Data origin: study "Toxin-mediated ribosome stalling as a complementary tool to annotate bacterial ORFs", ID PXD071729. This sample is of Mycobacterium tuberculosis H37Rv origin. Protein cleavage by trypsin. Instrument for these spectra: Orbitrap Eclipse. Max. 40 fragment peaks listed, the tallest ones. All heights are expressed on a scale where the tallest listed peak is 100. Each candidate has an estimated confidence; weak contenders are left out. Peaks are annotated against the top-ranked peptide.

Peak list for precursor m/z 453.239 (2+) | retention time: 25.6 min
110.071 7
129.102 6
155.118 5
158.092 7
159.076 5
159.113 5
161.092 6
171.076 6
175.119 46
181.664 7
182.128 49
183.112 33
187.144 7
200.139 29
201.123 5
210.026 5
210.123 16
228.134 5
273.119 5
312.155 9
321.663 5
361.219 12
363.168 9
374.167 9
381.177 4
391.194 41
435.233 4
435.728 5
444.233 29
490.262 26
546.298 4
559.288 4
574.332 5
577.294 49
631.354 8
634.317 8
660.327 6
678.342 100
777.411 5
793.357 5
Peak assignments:
158.092 → y1-NH3
175.119 → y1
183.112 → internal VT-H2O
200.139 → a2
201.123 → internal VT
210.123 → b2-H2O
228.134 → b2
273.119 → y2-NH3
312.155 → b3-NH3
374.167 → y3-NH3
391.194 → y3
444.233 → parent-H2O^2
490.262 → y4
559.288 → y5-H2O
577.294 → y5
660.327 → y6-H2O
678.342 → y6
777.411 → y7
Shortlist: {"QVTSVTDR": "99%"}
Molecular formula: C36H64N12O15
Intensity explained: 70%
Cleavages seen: 6 of 7
Species: Mycobacterium tuberculosis
Observed mass: 904.463 Da